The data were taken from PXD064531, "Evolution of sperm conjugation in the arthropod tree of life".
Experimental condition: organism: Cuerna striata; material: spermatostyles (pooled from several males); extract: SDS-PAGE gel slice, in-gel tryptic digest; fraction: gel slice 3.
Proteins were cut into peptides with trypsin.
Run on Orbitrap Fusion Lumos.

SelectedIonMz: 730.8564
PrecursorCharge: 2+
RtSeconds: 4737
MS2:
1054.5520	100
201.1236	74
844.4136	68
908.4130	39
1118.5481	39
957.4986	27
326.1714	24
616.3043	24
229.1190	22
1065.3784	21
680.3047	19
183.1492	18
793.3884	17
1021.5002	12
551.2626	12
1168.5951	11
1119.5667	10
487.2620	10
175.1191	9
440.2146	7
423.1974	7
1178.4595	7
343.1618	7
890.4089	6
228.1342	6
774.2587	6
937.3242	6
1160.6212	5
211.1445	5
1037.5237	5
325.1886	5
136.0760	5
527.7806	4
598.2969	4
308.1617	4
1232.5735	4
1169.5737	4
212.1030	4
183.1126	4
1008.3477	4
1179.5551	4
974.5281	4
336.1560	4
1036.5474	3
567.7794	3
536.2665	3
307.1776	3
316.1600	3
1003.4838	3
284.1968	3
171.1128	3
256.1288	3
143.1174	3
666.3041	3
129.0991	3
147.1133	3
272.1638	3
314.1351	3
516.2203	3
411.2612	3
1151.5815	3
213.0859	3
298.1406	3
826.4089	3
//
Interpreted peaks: 1054.5520 [y9-CH4SO]; 201.1236 [a2]; 844.4136 [y7-CH4SO]; 908.4130 [y7]; 1118.5481 [y9]; 957.4986 [y8-CH4SO]; 326.1714 [int. PLD]; 616.3043 [y5-CH4SO]; 229.1190 [b2]; 680.3047 [y5]; 793.3884 [y6]; 1021.5002 [y8]; 551.2626 [y4]; 1168.5951 [y10-CH4SO]; 487.2620 [y4-CH4SO]; 175.1191 [y1]; 440.2146 [b4]; 343.1618 [b3]; 890.4089 [y7-H2O]; 325.1886 [int. INP]; 536.2665 [b5-NH3]; 1003.4838 [y8-H2O]
Best candidate: DINPLDIEQTM(ox)R
Confidence in the match: almost certain, 99%
PTMs: oxidation on M11
Chemical formula: C60H101N17O23S
Precursor error: +0.4 ppm
Intensity explained: 73%
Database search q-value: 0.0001
Order not fixed by the main ion series: D1-I2, Q9-M11